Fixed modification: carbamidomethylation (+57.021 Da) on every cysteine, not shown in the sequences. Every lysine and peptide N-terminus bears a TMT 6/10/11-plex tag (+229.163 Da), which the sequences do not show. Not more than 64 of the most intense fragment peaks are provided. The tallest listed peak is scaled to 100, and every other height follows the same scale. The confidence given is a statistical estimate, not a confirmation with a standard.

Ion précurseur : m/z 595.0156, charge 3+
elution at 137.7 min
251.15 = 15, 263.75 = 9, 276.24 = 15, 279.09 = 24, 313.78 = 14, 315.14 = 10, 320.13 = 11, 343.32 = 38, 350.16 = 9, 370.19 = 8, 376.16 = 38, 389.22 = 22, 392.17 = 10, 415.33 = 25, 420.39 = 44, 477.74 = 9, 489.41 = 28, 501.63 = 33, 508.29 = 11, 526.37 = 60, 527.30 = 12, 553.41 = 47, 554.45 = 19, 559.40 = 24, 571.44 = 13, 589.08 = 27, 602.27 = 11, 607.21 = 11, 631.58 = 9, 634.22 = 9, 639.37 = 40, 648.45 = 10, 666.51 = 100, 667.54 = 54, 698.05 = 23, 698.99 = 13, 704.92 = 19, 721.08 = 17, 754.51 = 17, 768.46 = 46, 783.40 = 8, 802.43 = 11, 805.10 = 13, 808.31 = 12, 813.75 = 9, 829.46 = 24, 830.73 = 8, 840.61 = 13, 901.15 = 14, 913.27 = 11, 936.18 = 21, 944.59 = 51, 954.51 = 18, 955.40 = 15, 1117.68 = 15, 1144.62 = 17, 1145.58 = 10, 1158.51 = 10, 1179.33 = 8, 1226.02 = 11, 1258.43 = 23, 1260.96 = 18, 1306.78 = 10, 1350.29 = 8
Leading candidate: IPLLYDAEIHLTR
Posterior probability: 99%
Could also be: nothing close
Elemental formula: C80[13C]4H136N19[15N]O22
Error: +0.4 ppm
Explained intensity: 60%
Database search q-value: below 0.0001
Organism: Homo sapiens
Observed mass: 1782.025 Da
Order taken from the database: P2-L3
Interpreted peaks: {"y4 2+": 263.75, "y2": 276.24, "b1": 343.32, "y3": 389.22, "y7 2+": 420.39, "y8 2+": 477.74, "b7 2+ or y4-H2O": 508.29, "y4": 526.37, "y4 13C": 527.30, "b3": 553.41, "b3 13C": 554.45, "y9 2+": 559.40, "prec-H2O 3+": 589.08, "y5": 639.37, "b4-H2O": 648.45, "b4": 666.51, "b4 13C": 667.54, "b10 2+": 698.05, "y12 2+": 721.08, "b11 2+": 754.51, "y6": 768.46, "b12 2+": 805.10, "b5": 829.46, "b6": 944.59, "y8": 954.51, "y9": 1117.68, "b8": 1144.62, "b8 13C": 1145.58}

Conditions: Sample from Homo sapiens. The sample was digested using trypsin. Instrument: Orbitrap Fusion; fragmentation: CID. Expect fragment mass errors of up to 0.5 m/z.